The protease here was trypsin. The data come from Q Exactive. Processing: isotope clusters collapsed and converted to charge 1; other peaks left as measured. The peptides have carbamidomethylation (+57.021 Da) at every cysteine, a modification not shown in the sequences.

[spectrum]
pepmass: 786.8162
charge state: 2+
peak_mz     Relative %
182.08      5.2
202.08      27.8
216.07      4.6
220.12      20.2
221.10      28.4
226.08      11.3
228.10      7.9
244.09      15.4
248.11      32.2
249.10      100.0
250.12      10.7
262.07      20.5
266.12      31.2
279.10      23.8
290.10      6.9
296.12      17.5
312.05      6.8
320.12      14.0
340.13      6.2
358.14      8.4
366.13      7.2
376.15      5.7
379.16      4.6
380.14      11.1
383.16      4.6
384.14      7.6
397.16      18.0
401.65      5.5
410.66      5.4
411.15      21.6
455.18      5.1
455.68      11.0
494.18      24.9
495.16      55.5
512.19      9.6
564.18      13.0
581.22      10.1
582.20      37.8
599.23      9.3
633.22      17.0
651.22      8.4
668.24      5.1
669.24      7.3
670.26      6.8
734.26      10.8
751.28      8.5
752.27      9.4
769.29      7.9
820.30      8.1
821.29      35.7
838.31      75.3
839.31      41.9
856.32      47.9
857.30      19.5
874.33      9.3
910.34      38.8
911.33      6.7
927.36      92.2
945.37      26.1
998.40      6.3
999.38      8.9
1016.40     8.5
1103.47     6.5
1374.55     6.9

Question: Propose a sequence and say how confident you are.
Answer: QHMDSSTSAASSSNY
Match confidence: 99%

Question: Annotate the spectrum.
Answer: 182.08 -> y_1, 202.08 -> internal SN, 248.11 -> b_2-H2O, 249.10 -> b_2-NH3, 266.12 -> b_2, 279.10 -> y_2-NH3, 290.10 -> internal DSS, 296.12 -> y_2, 366.13 -> y_3-NH3, 376.15 -> internal SSSN, 379.16 -> b_3-H2O, 380.14 -> b_3-NH3, 383.16 -> y_3, 397.16 -> b_3, 494.18 -> b_4-H2O, 495.16 -> b_4-NH3, 512.19 -> b_4, 581.22 -> b_5-H2O, 582.20 -> b_5-NH3, 599.23 -> b_5, 668.24 -> b_6-H2O, 669.24 -> b_6-NH3, 769.29 -> b_7-H2O, 856.32 -> b_8-H2O, 857.30 -> b_8-NH3, 874.33 -> b_8, 927.36 -> b_9-H2O, 945.37 -> b_9, 998.40 -> b_10-H2O, 999.38 -> b_10-NH3, 1016.40 -> b_10

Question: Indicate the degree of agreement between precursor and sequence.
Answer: The error is +1.3 ppm relative to the theoretical m/z of 786.8152.